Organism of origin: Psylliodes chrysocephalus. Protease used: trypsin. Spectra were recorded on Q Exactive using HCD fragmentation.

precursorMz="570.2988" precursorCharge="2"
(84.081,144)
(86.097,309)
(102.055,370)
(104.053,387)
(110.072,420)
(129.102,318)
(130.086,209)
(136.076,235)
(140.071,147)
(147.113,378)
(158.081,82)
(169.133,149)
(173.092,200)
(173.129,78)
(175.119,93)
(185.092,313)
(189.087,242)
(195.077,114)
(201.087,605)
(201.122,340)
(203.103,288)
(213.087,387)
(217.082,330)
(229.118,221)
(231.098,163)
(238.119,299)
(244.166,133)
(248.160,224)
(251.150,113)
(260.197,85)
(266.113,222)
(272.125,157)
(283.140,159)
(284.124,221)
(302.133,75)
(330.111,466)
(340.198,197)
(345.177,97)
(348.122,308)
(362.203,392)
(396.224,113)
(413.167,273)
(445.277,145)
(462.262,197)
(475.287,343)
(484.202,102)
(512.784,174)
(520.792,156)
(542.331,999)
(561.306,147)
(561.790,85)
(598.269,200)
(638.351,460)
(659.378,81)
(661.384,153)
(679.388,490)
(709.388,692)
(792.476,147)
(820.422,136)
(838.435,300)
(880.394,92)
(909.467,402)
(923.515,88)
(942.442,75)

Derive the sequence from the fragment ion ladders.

Charge 2+ and m/z 570.2988 put the neutral mass of the precursor at 1138.583 Da.

Reading the y ions from the C-terminus, with water plus a proton (19.018) as the start:
y1 147.113: +128.095 = K
y2 260.197: +113.084 = L/I
y4 445.277: +185.080 = a gap that fits A + N, or G + Q (order open)
y5 542.331: +97.054 = P
y6 679.388: +137.057 = H
y7 792.476: +113.088 = L/I
y8 923.515: +131.039 = M
Remainder from the last y ion to MH+: 216.08 = a gap that fits D + T, or E + S (order open)

Beginning at a proton (1.007), read the b ions from the N-terminus:
b2 217.082: +216.075 = a gap that fits D + T, or E + S (order open)
b3 348.122: +131.040 = M
b5 598.269: +250.147 = a gap that fits H + L/I (order open)
b? 880.394: +282.125 = a gap of unknown composition
Delta mass, final b ion to full peptide (MH+ minus water): 241.19 = a gap that fits K + L/I (order open)

What the steps support is <gap 216.075>MLHP<gap 185.080>LK; they leave the rest open. Any L could be I.

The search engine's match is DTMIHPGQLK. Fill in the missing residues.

DT accounts for the 216.075 gap (calc. 216.075).
GQ accounts for the 185.080 gap (calc. 185.080).
Calculated mass 1138.580 Da; observed 1138.583 Da.

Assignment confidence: 0.99
Peak assignments:
84.081,K-NH3 immonium
86.097,L/I immonium
104.053,M immonium
110.072,H immonium
129.102,y1-H2O
130.086,y1-NH3
147.113,y1
189.087,a2
217.082,b2
260.197,y2
283.140,internal PGQ
330.111,b3-H2O
340.198,y6^2
348.122,b3
396.224,internal PGQL
445.277,y4
462.262,y8^2
512.784,y9^2
542.331,y5
561.790,precursor-NH3^2
598.269,b5
679.388,y6
792.476,y7
880.394,b8
923.515,y8
Probable second peptide in the scan: ETAEAYLNTK, 2+, precursor 570.28. Ions: b2 231.098, y2 248.160, b3 302.133, y3 362.203, y4 475.287, y5 638.351, y6 709.388, y7 838.435, y8 909.467